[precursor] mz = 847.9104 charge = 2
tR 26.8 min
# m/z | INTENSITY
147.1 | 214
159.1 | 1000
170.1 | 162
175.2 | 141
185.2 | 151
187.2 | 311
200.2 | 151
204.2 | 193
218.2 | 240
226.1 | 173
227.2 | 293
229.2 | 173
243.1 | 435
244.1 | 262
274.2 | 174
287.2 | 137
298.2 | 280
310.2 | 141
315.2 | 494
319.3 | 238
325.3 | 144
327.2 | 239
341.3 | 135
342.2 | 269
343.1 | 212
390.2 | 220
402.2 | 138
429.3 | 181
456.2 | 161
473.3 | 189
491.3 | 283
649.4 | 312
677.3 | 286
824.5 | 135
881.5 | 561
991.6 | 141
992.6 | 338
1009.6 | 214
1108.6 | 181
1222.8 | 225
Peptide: ASWQNVQGFGETATAK
Estimated probability: 99%
Other possibilities: -
Modified residues: none
Formula: C74H111N21O25
Calculated monoisotopic mass: 1693.8060 Da
Mass error: +0.1 ppm
Intensity explained: 37%
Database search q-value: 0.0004
Stretches of unproven order: A1-Q4, G10-E11
Assigned peaks:
147.1  y1
200.2  y2-H2O
218.2  y2
319.3  y3
327.2  b3-H2O
390.2  y4
456.2  b4-NH3
473.3  b4
491.3  y5
677.3  y7
824.5  y8
881.5  y9
991.6  y10-H2O
1009.6  y10
1108.6  y11
1222.8  y12

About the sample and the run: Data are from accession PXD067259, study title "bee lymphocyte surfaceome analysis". Biological source: Apis mellifera. Sample conditions: material: hemocytes; extract: cell-surface tryptic shaving peptides. Digestion: trypsin. Which instrument and fragmentation? Orbitrap Exploris 240 and HCD. Fragment tolerance: 0.5 m/z.